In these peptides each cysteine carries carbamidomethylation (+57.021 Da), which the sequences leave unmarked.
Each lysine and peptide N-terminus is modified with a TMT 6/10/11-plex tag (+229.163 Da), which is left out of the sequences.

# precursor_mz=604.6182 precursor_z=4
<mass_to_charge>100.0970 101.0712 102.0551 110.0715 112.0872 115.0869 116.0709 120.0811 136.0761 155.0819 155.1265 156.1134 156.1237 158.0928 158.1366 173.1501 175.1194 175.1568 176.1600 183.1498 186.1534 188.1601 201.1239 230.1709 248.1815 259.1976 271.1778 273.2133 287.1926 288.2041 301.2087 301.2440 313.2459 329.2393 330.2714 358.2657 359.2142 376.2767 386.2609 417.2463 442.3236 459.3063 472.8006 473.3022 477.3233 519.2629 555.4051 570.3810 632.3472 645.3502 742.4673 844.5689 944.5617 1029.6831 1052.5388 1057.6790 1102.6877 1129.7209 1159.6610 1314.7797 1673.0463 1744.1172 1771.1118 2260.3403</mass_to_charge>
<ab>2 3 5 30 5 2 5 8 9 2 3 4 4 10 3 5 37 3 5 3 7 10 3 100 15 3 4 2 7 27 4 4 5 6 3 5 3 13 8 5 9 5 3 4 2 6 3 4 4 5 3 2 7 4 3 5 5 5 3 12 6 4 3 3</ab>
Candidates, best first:
* GVGKGSLAADKVVEEIR, probability 99%
Precursor error: -1.2 ppm | Share of listed intensity explained: 49% | Source protein: Peroxisomal multifunctional enzyme type 2 (HSD17B4, P51659) | Protein positions: 47-63 | Organism: Homo sapiens | Precursor neutral mass: 2414.444 Da | Residues whose order the peaks leave open: G3-S6, A8-D10, K11-V12, V13-E14
Ion assignments: 175.1194 -> y_1 | 288.2041 -> y_2 | 417.2463 -> y_3 | 287.1926 -> b_1 | 386.2609 -> b_2 | 472.8006 -> b_6++ | 1057.6790 -> b_7 | 1314.7797 -> b_10 | 1771.1118 -> b_12 | 158.0928 -> y_1-NH3 | 271.1778 -> y_2-NH3 | 259.1976 -> a_1 | 358.2657 -> a_2 | 1029.6831 -> a_7 | 102.0551 -> imm(E) | 112.0872 -> imm(R-NH3) | 230.1709 -> cleaved tag

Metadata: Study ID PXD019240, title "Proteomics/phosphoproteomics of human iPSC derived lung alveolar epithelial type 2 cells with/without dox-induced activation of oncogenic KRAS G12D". Species sampled: Homo sapiens. Sample details: strain: iPSC line with NKX2-1 GFP and SFTPC tdTomato reporters; material: iPSC-derived alveolar epithelial type 2 cells; genotype: doxycycline-inducible KRAS G12D in AAVS1; extract: whole proteome; tmt mix: doxycycline vs vehicle. The peptides come from proteins digested with trypsin. The instrument in this experiment was Q Exactive HF-X. These are deconvoluted peaks, so an ion of higher charge, the precursor included, can appear at its 1+ m/z.